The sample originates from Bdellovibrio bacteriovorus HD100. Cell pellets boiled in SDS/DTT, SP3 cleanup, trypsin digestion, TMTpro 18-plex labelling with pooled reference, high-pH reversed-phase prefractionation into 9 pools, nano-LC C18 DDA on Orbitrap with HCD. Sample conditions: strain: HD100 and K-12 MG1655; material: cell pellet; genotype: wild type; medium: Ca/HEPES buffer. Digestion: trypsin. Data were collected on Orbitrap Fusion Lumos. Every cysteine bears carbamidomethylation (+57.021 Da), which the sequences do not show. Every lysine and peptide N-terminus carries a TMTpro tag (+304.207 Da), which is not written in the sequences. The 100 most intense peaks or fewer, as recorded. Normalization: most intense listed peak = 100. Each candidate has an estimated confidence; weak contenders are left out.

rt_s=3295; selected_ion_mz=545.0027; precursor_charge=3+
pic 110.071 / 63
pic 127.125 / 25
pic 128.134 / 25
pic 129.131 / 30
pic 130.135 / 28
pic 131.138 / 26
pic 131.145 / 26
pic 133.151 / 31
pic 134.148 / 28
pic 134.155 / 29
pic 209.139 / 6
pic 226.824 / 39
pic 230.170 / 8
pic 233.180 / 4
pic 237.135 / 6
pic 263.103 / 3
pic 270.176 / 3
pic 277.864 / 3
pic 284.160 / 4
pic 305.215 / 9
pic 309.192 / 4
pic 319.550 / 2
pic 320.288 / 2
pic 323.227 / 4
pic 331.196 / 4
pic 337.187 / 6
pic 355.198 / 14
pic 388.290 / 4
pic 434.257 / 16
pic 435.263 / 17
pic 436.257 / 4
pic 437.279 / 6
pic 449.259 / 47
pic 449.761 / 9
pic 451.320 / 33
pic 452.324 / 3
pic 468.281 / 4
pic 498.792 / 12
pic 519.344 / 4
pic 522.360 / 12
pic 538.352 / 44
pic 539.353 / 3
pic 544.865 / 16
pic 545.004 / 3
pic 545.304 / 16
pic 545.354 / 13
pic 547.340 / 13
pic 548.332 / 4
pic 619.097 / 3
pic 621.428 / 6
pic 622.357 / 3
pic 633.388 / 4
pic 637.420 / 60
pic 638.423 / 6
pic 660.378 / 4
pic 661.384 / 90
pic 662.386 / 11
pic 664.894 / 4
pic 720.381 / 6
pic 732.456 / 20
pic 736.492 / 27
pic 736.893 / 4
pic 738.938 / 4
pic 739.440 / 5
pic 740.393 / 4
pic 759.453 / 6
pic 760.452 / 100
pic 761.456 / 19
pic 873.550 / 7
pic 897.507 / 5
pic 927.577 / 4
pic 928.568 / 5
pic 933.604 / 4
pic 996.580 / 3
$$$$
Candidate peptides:
  EINVHVVSK [99%]
Modified residues: only the fixed ones; Elemental formula: C61[13C]14H127N15[15N]4O20; Calculated mass: 1631.9856 Da; Precursor error: +0.4 ppm; Matched intensity: 78%; Bonds covered: 8 of 8; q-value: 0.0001; From protein: Probable cytosol aminopeptidase (pepA, Q6MH10); Location: 152-160; Protein's organism: Bdellovibrio bacteriovorus; Order taken from the database: none
Peak labels:
mz,ion
451.320,y1
538.352,y2
637.420,y3
736.492,y4
873.550,y5
437.279,y5++
434.257,b1
547.340,b2
661.384,b3
760.452,b4
897.507,b5
449.259,b5++
996.580,b6
498.792,b6++
548.332,b7++
519.344,a2
633.388,a3
732.456,a4
545.004,precursor+++
209.139,int. VH-CO
237.135,int. VH
110.071,H immonium
305.215,cleaved tag
127.125,tag reporter
128.134,tag reporter
129.131,tag reporter
130.135,tag reporter
131.138,tag reporter
131.145,tag reporter
133.151,tag reporter
134.148,tag reporter
134.155,tag reporter
449.761,b5++ 13C
452.324,y1 13C
539.353,y2 13C
638.423,y3 13C
662.386,b3 13C
761.456,b4 13C